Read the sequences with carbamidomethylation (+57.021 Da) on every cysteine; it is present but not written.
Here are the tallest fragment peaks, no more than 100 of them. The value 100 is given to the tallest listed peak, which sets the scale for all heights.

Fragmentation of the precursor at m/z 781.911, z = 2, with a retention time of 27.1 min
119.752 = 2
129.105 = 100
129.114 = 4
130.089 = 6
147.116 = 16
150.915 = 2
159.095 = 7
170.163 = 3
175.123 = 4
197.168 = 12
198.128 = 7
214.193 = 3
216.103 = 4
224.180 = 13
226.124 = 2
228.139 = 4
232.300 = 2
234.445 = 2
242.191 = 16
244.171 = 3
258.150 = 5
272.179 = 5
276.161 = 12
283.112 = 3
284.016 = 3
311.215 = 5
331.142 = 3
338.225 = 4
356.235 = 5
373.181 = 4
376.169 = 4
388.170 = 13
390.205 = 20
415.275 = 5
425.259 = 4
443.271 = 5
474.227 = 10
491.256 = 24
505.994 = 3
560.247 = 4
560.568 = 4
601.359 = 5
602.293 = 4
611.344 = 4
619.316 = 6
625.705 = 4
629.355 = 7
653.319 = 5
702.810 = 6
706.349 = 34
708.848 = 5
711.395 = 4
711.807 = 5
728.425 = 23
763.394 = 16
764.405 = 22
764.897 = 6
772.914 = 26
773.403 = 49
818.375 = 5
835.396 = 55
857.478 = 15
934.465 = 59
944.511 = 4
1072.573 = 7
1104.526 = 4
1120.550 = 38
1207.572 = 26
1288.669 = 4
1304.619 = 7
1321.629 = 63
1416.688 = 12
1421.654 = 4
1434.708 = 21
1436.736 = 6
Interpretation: KINSWVESKTNEK (99%)
Formula: C68H111N19O23
Share of listed intensity explained: 49%
Cleavages seen: 9 of 12
Protein match: Serpin B13 (SERPINB13, Q9UIV8)
Protein's organism: Homo sapiens
Neutral mass: 1561.807 Da
Stretches of unproven order: E7-K9, N11-E12
Annotated peaks: y1-NH3+ 130.089, a2+ 214.193, b2-H2O+ 224.180, y2-H2O+ 258.150, b3-H2O+ 338.225, b3+ 356.235, int SWV 373.181, y3+ 390.205, b4-H2O+ 425.259, y4-NH3+ 474.227, b12++ 708.848, b6-NH3+ 711.395, p-H2O++ 772.914, p-NH3++ 773.403, y7-NH3+ 818.375, y7+ 835.396, y8+ 934.465, b9+ 1072.573, y9+ 1120.550, y10+ 1207.572, y11-NH3+ 1304.619, y11+ 1321.629, b12+ 1416.688, y12+ 1434.708

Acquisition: The biological material was derived from Homo sapiens. The digest was prepared with trypsin. Fragmentation type: HCD.